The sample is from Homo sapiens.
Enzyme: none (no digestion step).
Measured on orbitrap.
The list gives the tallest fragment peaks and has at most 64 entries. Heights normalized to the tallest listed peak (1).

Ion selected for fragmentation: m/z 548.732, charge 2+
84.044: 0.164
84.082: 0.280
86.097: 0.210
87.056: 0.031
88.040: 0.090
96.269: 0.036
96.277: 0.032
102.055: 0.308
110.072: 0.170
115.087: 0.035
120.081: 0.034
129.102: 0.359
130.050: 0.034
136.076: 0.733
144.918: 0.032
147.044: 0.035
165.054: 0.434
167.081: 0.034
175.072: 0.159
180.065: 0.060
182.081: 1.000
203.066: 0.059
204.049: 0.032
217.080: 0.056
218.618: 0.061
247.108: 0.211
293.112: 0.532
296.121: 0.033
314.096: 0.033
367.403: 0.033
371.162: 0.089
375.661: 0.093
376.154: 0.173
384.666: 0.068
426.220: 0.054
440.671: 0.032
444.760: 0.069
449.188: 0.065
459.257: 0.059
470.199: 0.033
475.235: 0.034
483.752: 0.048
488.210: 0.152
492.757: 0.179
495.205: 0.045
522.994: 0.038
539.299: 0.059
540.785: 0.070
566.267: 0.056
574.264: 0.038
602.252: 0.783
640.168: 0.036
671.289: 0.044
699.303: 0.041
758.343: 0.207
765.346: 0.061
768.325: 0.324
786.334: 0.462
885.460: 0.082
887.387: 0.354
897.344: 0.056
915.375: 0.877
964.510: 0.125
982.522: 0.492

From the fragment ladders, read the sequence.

The precursor has m/z 548.732 and charge 2+, which gives a neutral mass of 1095.449 Da.

Reading the y ions from the C-terminus, with water plus a proton (19.018) as the start:
y1 182.081: +163.063 = Y
y(n) 495.205: +313.124 = a gap that this step does not resolve
y(n) 765.346: +270.141 = a gap that fits N + R (order open)
Remaining mass between the last y ion and MH+: 331.11 = a gap that this step does not resolve

b series, reading in from the N-terminus, initial value a proton (1.007):
b2 203.066: +202.059 = a gap that fits A + M, or C + V, or D + S (order open)
b4 488.210: +285.144 = a gap that fits E + R, or V + W (order open)
b5 602.252: +114.042 = N
b6 699.303: +97.051 = P
b7 786.334: +87.031 = S
b8 915.375: +129.041 = E
Delta (MH+ - H2O - last b): 163.07 = Y

The complement of y 765.346 lies 129.05 from b 203.066: E
The complement of y 765.346 lies 156.09 from b 488.210: R

These steps get as far as {202.059}ERNPSEY, leaving the gaps open.

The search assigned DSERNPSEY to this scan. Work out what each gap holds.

DS accounts for the 202.059 gap (calc. 202.059).
Peptide mass: 1095.447 Da (calculated).

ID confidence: secure
Peak assignments: {"182.08": "y1", "915.38": "b8", "602.25": "b5", "136.08": "Imm-Y", "293.11": "y2-H2O", "786.33": "b7", "887.39": "a8", "768.33": "b7-H2O", "102.06": "Imm-E", "758.34": "a7", "84.04": "Imm-E-H2O", "175.07": "a2", "488.21": "b4", "88.04": "a1", "384.67": "b7-H2O^2", "449.19": "b8-H2O^2", "765.35": "y6", "203.07": "b2", "217.08": "int. SE", "495.21": "y4", "699.30": "b6", "314.10": "b3-H2O", "470.20": "b4-H2O", "87.06": "Imm-N"}